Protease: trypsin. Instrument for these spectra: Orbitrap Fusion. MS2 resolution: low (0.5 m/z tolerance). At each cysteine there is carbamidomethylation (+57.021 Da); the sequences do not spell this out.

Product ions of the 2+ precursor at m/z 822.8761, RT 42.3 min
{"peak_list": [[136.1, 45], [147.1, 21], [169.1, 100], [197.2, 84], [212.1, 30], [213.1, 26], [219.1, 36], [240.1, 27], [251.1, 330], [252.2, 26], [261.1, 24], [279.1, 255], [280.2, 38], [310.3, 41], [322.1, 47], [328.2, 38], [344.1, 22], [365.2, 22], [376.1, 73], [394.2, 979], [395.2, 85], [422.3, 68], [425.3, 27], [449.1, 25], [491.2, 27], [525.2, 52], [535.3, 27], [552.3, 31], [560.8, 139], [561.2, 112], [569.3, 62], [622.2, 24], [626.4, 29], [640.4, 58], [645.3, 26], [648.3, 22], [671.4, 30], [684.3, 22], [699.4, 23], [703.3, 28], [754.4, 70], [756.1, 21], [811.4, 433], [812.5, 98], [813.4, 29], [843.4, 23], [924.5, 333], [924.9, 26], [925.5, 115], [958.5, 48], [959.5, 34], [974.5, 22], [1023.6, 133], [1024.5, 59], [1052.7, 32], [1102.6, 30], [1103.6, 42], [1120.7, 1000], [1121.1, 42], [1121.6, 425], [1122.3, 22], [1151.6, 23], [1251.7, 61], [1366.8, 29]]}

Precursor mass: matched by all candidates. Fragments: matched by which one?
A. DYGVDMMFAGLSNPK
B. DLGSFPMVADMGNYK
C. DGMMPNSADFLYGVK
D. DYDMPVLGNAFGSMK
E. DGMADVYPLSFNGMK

The answer is DYDMPVLGNAFGSMK, option D. Looking at matched b and y ions, we get 7 for A, 3 for B, 2 for C, 19 for D and 3 for E.

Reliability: 99%
Fragment matches: 1120.7: y11, 394.2: b3, 811.4: y8, 924.5: y9, 251.1: a2, 279.1: b2, 560.8: y11^2, 1023.6: y10, 812.5: y8+i, 395.2: b3+i, 376.1: b3-18, 754.4: y7, 422.3: y4, 569.3: y5, 1251.7: y12, 1024.5: y10+i, 640.4: y6, 525.2: b4, 136.1: Y immonium, 1103.6: y11-17, 552.3: y5-17, 1102.6: y11-18, 626.4: y12^2, 1366.8: y13, 703.3: b6-18, 622.2: b5, 365.2: y3, 147.1: y1